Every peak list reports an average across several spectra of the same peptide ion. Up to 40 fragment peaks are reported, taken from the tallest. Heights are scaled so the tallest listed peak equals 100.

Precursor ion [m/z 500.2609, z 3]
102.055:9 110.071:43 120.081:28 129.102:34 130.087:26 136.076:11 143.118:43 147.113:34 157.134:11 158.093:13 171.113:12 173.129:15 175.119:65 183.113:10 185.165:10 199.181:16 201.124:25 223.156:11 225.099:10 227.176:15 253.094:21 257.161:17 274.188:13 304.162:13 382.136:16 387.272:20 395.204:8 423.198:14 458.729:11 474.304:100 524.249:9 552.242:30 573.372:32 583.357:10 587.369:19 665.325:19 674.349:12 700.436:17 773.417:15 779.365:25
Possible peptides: {"AVDHEINM(ox)VSLVR": "99%"}
Elemental formula: C63H107N19O21S; Calculated monoisotopic mass: 1497.7610 Da; Protein match: NADH-quinone oxidoreductase subunit F (nuoF, P31979); Location: 328-340; Protein's organism: Escherichia coli
Labelled peaks: 175.119 = y1; 274.188 = y2; 387.272 = y3; 474.304 = y4; 573.372 = y5; 171.113 = b2; 423.198 = b4; 552.242 = b5; 665.325 = b6; 779.365 = b7; 158.093 = y1-NH3; 257.161 = y2-NH3; 143.118 = a2; 395.204 = a4; 524.249 = a5; 173.129 = internal-SL-CO; 183.113 = internal-SL-H2O; 201.124 = internal-SL; 225.099 = internal-DH-CO; 253.094 = internal-DH; 382.136 = internal-DHE; 102.055 = immonium E; 110.071 = immonium H

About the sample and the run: Species sampled: Escherichia coli. Spectra were acquired by HCD fragmentation.